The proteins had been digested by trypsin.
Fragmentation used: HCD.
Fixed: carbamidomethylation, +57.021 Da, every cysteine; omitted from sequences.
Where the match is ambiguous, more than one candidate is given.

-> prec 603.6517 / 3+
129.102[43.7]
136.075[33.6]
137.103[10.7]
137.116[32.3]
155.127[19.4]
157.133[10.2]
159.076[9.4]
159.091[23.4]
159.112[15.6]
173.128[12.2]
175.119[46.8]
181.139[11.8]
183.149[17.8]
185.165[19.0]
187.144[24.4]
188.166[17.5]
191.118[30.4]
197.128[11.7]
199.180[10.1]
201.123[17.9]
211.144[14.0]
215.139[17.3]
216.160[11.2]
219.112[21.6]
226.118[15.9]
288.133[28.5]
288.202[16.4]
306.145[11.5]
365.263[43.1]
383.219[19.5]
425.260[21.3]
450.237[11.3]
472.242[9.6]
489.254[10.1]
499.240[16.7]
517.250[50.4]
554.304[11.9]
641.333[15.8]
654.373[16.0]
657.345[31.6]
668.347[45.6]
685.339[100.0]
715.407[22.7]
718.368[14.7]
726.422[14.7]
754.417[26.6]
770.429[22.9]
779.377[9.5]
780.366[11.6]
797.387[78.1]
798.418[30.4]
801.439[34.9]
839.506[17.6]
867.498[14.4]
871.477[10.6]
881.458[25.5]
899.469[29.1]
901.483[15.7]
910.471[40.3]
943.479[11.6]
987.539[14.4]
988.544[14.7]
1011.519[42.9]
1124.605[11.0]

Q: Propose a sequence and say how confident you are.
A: RSWSPALTIENEHIR (99%)

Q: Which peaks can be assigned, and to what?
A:
mz,ion
159.091,immonium W
175.119,y1
187.144,int LT-28
197.128,int LT-18
215.139,int LT
288.202,y2
425.260,y3
450.237,b8^2
489.254,a4
499.240,b4-18
517.250,b4
554.304,y4
657.345,a6
668.347,y5
685.339,b6
770.429,a7
779.377,y6-18
780.366,y6-17
797.387,y6
798.418,b7
871.477,a8
881.458,b8-18
899.469,b8
910.471,y7
1011.519,y8
1124.605,y9

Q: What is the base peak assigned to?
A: The m/z 685.339 peak is b6, meaning the first 6 residues (RSWSPA), charge 1+.

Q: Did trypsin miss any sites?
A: Missed cleavage count: 1; located after R1.

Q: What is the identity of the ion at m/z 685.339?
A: m/z 685.339 is due to b6, that is, the first 6 residues (RSWSPA), charge 1+.